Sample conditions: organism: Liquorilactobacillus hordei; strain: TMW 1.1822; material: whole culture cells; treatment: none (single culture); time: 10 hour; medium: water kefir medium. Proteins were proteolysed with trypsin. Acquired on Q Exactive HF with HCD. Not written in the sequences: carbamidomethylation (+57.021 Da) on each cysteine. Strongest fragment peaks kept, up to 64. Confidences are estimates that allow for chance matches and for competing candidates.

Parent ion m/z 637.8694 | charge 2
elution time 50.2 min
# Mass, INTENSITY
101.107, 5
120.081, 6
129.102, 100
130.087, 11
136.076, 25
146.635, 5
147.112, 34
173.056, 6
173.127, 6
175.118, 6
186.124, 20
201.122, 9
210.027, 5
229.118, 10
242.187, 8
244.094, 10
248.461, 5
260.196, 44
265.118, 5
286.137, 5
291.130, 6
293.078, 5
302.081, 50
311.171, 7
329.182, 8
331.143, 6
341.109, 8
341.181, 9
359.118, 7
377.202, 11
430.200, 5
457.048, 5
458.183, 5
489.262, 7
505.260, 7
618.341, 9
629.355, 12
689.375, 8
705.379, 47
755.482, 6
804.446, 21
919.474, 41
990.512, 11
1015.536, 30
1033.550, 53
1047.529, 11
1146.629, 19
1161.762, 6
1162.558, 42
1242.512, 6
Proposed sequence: KLGSTVTVNDLK (prob. 0.99)
Modified residues: none | Molecular formula: C55H99N15O19 | Calculated mass: 1273.7242 Da | Precursor mass error: +0.1 ppm | Explained intensity: 42% | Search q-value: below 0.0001 | Protein match: UDP-N-acetylmuramoylalanine--D-glutamate ligase (murD, A0A3Q8CKH5) | Protein positions: 30-41 | Species: Liquorilactobacillus hordei | Order taken from the database: G3-V6, T7-V8, N9-D10
Explained peaks: a1+ at 101.107, y1-H2O+ at 129.102, y1-NH3+ at 130.087, y1+ at 147.112, b2+ at 242.187, y2+ at 260.196, y4+ at 489.262, precursor-NH3++ at 629.355, y6+ at 689.375, b10+ at 1015.536, y10+ at 1033.550, y11+ at 1146.629